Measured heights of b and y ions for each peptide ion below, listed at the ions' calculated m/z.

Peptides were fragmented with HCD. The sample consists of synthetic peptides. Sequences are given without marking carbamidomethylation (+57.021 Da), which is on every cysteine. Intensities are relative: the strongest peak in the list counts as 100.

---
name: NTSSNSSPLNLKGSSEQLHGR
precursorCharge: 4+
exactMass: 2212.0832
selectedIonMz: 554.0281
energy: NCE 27
mz_array: [175.119, 185.103, 216.098, 232.140, 241.645, 303.130, 305.675, 366.860, 369.199, 370.196, 390.162, 404.555, 413.712, 442.569, 457.228, 480.264, 482.283, 485.739, 504.205, 512.615, 541.625, 549.786, 570.636, 606.328, 608.650, 610.342, 637.661, 661.324, 663.350, 666.672, 694.344, 700.354, 719.892, 739.385, 768.418, 811.934, 826.417, 855.450, 912.472, 955.988, 970.470]
intensity_array: [1, 3, 50, 4, 1, 3, 2, 2, 9, 2, 1, 2, 1, 1, 1, 1, 5, 9, 1, 34, 25, 100, 16, 4, 18, 3, 25, 18, 10, 29, 2, 2, 4, 1, 59, 21, 1, 21, 9, 2, 3]
ion: ["y1", "y3^2", "b2", "y2", "y4^2", "b3", "y5^2", "y10^3", "y3", "y6^2", "b4", "y11^3", "y7^2", "y12^3", "y8^2", "y13^3", "y4", "y9^2", "b5", "y14^3", "y15^3", "y10^2", "y16^3", "y11^2", "y17^3", "y5", "y18^3", "b19^3", "y12^2", "y19^3", "b14^2", "y20^3", "y13^2", "y6", "y14^2", "y15^2", "y7", "y16^2", "y17^2", "y18^2", "y9"]

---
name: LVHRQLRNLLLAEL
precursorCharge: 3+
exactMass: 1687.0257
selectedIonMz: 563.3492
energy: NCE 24
mz_array: [132.102, 213.160, 261.145, 332.182, 350.219, 445.266, 452.285, 471.293, 506.320, 509.307, 565.849, 622.391, 678.933, 714.452, 738.444, 778.973, 787.978]
intensity_array: [31, 1, 7, 3, 1, 1, 1, 1, 1, 1, 3, 22, 51, 88, 2, 100, 1]
ion: ["y1", "b2", "y2", "y3", "b3", "y4", "b7^2", "y8^2", "b4", "b8^2", "b9^2", "b10^2", "b11^2", "b12^2", "y12^2", "b13^2", "y13^2"]

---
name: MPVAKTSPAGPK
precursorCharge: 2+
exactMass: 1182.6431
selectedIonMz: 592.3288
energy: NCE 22
mz_array: [229.101, 328.169, 399.206, 478.282, 526.809, 527.301, 556.309, 657.357, 785.452, 856.489, 955.557]
intensity_array: [13, 31, 38, 48, 100, 95, 10, 82, 47, 48, 35]
ion: ["b2", "b3", "b4", "y10^2", "y11^2", "b5", "y6", "y7", "y8", "y9", "y10"]

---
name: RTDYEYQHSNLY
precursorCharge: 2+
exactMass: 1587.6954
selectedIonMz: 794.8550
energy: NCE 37
mz_array: [182.081, 258.156, 295.165, 373.183, 414.680, 536.246, 547.239, 590.755, 633.299, 647.776, 665.289, 666.281, 704.318, 828.352, 956.411, 1093.470, 1180.502, 1294.545]
intensity_array: [2, 2, 4, 28, 2, 7, 20, 16, 4, 14, 52, 8, 2, 38, 100, 5, 1, 1]
ion: ["y1", "b2", "y2", "b3", "b6^2", "b4", "b8^2", "b9^2", "y5", "b10^2", "b5", "y10^2", "b11^2", "b6", "b7", "b8", "b9", "b10"]

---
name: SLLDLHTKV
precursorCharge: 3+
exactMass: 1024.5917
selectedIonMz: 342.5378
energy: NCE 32
mz_array: [118.086, 201.123, 242.648, 246.181, 299.190, 347.229, 356.703, 413.245, 484.288, 597.372, 712.399, 825.483]
intensity_array: [32, 100, 35, 40, 39, 57, 29, 18, 82, 29, 59, 11]
ion: ["y1", "b2", "y4^2", "y2", "y5^2", "y3", "y6^2", "y7^2", "y4", "y5", "y6", "y7"]

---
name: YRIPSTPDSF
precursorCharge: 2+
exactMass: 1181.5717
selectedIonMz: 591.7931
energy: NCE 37
mz_array: [166.086, 253.118, 320.172, 368.145, 433.256, 465.198, 530.309, 566.246, 617.341, 718.388, 930.468, 1017.500]
intensity_array: [100, 51, 45, 6, 32, 30, 6, 4, 19, 69, 92, 12]
ion: ["y1", "y2", "b2", "y3", "b3", "y4", "b4", "y5", "b5", "b6", "b8", "b9"]

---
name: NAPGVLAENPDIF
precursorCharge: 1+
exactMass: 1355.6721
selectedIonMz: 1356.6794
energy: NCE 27
mz_array: [186.087, 279.170, 283.140, 340.162, 439.230, 491.250, 552.314, 605.293, 623.351, 752.394, 805.373, 866.437, 918.457, 963.489, 1078.516, 1171.599, 1191.600, 1242.636]
intensity_array: [1, 3, 4, 5, 21, 47, 31, 21, 30, 44, 11, 61, 14, 6, 8, 100, 21, 8]
ion: ["b2", "y2", "b3", "b4", "b5", "y4", "b6", "y5", "b7", "b8", "y7", "b9", "y8", "b10", "b11", "y11", "b12", "y12"]

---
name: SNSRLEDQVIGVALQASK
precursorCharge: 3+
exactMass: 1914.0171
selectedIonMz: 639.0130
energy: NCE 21
mz_array: [147.113, 202.082, 234.145, 305.182, 358.719, 387.229, 433.241, 443.771, 465.717, 493.306, 515.252, 546.325, 558.299, 571.794, 600.304, 617.362, 649.839, 679.370, 685.357, 687.342, 716.430, 741.899, 773.452, 802.369, 805.928, 841.447, 857.478, 884.963, 886.536, 930.428, 985.604, 1029.496, 1142.580, 1199.601]
intensity_array: [3, 1, 3, 4, 2, 1, 6, 28, 25, 2, 64, 15, 4, 25, 18, 26, 11, 1, 10, 3, 17, 2, 100, 3, 2, 4, 3, 2, 42, 20, 3, 50, 3, 2]
ion: ["y1", "b2", "y2", "y3", "y7^2", "y8^2", "y4", "y9^2", "b8^2", "y10^2", "b9^2", "y5", "b5", "b10^2", "b11^2", "y6", "b12^2", "y13^2", "b13^2", "b6", "y7", "b14^2", "y8", "b7", "b15^2", "b16^2", "y16^2", "b17^2", "y9", "b8", "y10", "b9", "b10", "b11"]

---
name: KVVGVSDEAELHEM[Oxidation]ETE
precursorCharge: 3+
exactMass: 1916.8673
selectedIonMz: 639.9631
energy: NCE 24
mz_array: [148.060, 228.171, 249.108, 327.239, 343.198, 378.151, 384.261, 407.719, 443.237, 483.329, 507.759, 570.361, 632.830, 685.388, 697.352, 770.869, 791.288, 814.430, 835.391, 885.468, 885.914, 904.372, 1014.510, 1127.594]
intensity_array: [98, 6, 44, 7, 2, 4, 3, 5, 3, 15, 3, 2, 7, 9, 10, 37, 3, 12, 100, 11, 74, 4, 5, 2]
ion: ["y1", "b2", "y2", "b3", "b7^2", "y3", "b4", "b8^2", "b9^2", "b5", "b10^2", "b6", "b12^2", "b7", "b13^2", "b14^2", "y6", "b8", "b15^2", "b9", "b16^2", "y7", "b10", "b11"]

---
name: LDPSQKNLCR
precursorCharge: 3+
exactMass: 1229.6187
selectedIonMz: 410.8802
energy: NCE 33
mz_array: [175.119, 229.118, 335.150, 335.182, 345.689, 392.203, 409.719, 448.234, 453.235, 501.761, 559.275, 562.277, 690.372, 818.430, 905.462]
intensity_array: [18, 24, 7, 14, 7, 4, 4, 14, 52, 100, 10, 36, 28, 12, 20]
ion: ["y1", "b2", "y2", "b6^2", "y5^2", "b7^2", "y6^2", "y3", "y7^2", "y8^2", "y9^2", "y4", "y5", "y6", "y7"]

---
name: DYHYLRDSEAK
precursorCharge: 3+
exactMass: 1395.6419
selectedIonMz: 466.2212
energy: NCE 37
mz_array: [147.113, 218.150, 279.098, 409.722, 416.156, 424.706, 434.225, 482.220, 491.254, 525.736, 549.251, 559.783, 579.220, 590.257, 705.353, 818.437, 981.500, 1050.464, 1179.506]
intensity_array: [92, 100, 4, 12, 68, 3, 16, 12, 58, 17, 4, 51, 10, 12, 9, 40, 54, 3, 4]
ion: ["y1", "y2", "b2", "y7^2", "b3", "b6^2", "y4", "b7^2", "y8^2", "b8^2", "y5", "y9^2", "b4", "b9^2", "y6", "y7", "y8", "b8", "b9"]

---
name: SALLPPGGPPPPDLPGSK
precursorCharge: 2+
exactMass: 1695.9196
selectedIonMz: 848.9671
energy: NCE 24
mz_array: [147.113, 159.076, 272.160, 385.245, 388.219, 482.297, 501.303, 608.322, 636.372, 656.848, 693.393, 713.383, 713.390, 790.446, 907.488, 1004.541, 1061.563, 1118.584, 1215.637, 1309.715, 1312.690, 1425.774]
intensity_array: [1, 1, 11, 4, 2, 1, 1, 1, 1, 100, 2, 4, 4, 1, 1, 4, 1, 1, 4, 1, 16, 1]
ion: ["y1", "b2", "b3", "b4", "y4", "b5", "y5", "y13^2", "b7", "y14^2", "b8", "y7", "y15^2", "b9", "y9", "y10", "y11", "y12", "y13", "b14", "y14", "y15"]

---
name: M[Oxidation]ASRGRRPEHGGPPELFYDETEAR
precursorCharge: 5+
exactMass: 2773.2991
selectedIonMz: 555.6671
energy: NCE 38
mz_array: [175.119, 246.156, 375.199, 398.868, 416.222, 436.883, 469.234, 476.246, 501.585, 529.270, 544.599, 572.269, 582.294, 597.799, 605.289, 626.310, 631.316, 654.821, 720.316, 724.013, 816.395, 872.937, 883.379, 1030.448]
intensity_array: [18, 27, 11, 1, 3, 49, 41, 29, 10, 3, 100, 1, 27, 2, 36, 3, 3, 12, 54, 2, 25, 4, 32, 5]
ion: ["y1", "y2", "y3", "b10^3", "b7^2", "b12^3", "b13^3", "y4", "b14^3", "b9^2", "b15^3", "y9^2", "b16^3", "b10^2", "y5", "b11^2", "b17^3", "b12^2", "y6", "b19^3", "b15^2", "b16^2", "y7", "y8"]

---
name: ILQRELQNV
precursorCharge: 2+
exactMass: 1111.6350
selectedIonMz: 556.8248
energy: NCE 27
mz_array: [118.086, 227.175, 232.129, 320.692, 355.234, 360.188, 377.235, 441.264, 443.741, 473.272, 498.285, 500.283, 511.335, 640.378, 753.462, 758.416, 881.520, 886.474, 995.563, 999.558]
intensity_array: [5, 27, 38, 1, 4, 7, 4, 16, 2, 1, 20, 5, 6, 12, 39, 12, 100, 54, 16, 15]
ion: ["y1", "b2", "y2", "b5^2", "b3", "y3", "b6^2", "b7^2", "y7^2", "y4", "b8^2", "y8^2", "b4", "b5", "b6", "y6", "b7", "y7", "b8", "y8"]